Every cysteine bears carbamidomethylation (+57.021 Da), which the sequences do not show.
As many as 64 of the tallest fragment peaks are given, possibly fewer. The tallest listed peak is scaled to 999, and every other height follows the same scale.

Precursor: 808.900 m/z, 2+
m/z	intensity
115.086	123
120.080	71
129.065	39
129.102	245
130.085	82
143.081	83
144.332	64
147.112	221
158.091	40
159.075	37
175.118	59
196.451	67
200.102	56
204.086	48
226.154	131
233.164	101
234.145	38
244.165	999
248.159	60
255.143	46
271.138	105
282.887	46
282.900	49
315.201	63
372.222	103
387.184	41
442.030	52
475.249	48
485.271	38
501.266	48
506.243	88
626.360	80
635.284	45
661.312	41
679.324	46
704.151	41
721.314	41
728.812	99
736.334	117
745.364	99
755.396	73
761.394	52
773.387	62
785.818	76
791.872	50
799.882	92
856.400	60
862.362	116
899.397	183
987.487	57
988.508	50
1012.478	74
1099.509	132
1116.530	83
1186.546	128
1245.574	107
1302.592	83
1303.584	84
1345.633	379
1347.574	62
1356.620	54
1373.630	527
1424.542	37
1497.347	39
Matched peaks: 147.112 -> y1 +K; 244.165 -> y2 +P; 315.201 -> y3 +A; 372.222 -> y4 +G; 501.266 -> y5 +E; 856.400 -> y8 +PEE; 761.394 -> b6; 987.487 -> b8 +PE; 1116.530 -> b9 +E; 1245.574 -> b10 +E; 1302.592 -> b11 +G; 1373.630 -> b12 +A; 129.102 -> y1-H2O; 130.085 -> y1-NH3; 226.154 -> y2-H2O; 1099.509 -> b9-NH3; 233.164 -> a2; 1345.633 -> a12; 129.065 -> internal-GA; 120.080 -> F immonium; 1303.584 -> b11 M+1
Candidate: LFSQREPEEEGAPK (confidence 0.99)
Monoisotopic mass: 1615.7842 Da
Bonds covered: 7 of 13
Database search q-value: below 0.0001
Protein: Cohesin subunit SA (STAG2, A0A671YXC6)
Position in protein: 430-443
Measured neutral mass: 1615.785 Da
Order taken from the database: L1-E6, P7-E8
Probably co-isolated: AAQCSSIYTEEETK, charge 2, m/z 808.86; its peaks: 143.081 -> b2; 248.159 -> y2; 271.138 -> b3; 506.243 -> y4; 635.284 -> y5; 736.334 -> y6; 899.397 -> y7; 1012.478 -> y8; 1186.546 -> y10

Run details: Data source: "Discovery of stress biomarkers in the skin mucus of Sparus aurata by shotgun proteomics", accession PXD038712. Sample species: Sparus aurata. Experimental condition: material: skin mucus; treatment: hypoxia. The proteins were cleaved with trypsin. Source instrument: Q Exactive.